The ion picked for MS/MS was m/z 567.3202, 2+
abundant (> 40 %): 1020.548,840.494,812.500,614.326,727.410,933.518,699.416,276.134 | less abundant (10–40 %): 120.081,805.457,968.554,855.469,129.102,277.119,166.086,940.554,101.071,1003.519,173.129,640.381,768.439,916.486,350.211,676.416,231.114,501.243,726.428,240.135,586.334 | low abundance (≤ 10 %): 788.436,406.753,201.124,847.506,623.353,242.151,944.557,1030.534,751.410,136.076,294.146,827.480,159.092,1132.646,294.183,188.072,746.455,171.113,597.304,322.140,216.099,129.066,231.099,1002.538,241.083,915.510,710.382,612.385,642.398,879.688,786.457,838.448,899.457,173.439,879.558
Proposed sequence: LSQERIIQF, probability 0.99
Mods: none
Molecular formula: C51H84N14O15
Calculated monoisotopic mass: 1132.6241 Da
Precursor error: +1.6 ppm
Cleavages seen: 8 of 8
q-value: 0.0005
Order not fixed by the main ion series: none
Fragment annotation: y1 = 166.086; y2 = 294.146; y5 = 676.416; y6 = 805.457; y7 = 933.518; y8 = 1020.548; b2 = 201.124; b5 = 614.326; b6 = 727.410; b7 = 840.494; b8 = 968.554; y2-18 = 276.134; y2-17 = 277.119; y6-17 = 788.436; y7-18 = 915.510; y7-17 = 916.486; y8-18 = 1002.538; y8-17 = 1003.519; b5-17 = 597.304; b6-17 = 710.382; a2 = 173.129; a5 = 586.334; a6 = 699.416; a7 = 812.500; a8 = 940.554; int. SQ = 216.099; int. IQ = 242.151; int. SQER = 501.243; immonium Q = 101.071; immonium F = 120.081

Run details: This one is from Homo sapiens. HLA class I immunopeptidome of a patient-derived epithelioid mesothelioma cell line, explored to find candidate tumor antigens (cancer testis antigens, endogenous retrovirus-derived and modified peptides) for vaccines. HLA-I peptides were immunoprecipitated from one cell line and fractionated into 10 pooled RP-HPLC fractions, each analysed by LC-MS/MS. Protease treatment was omitted before the peptides were measured. The mass spectrometer was Orbitrap Fusion.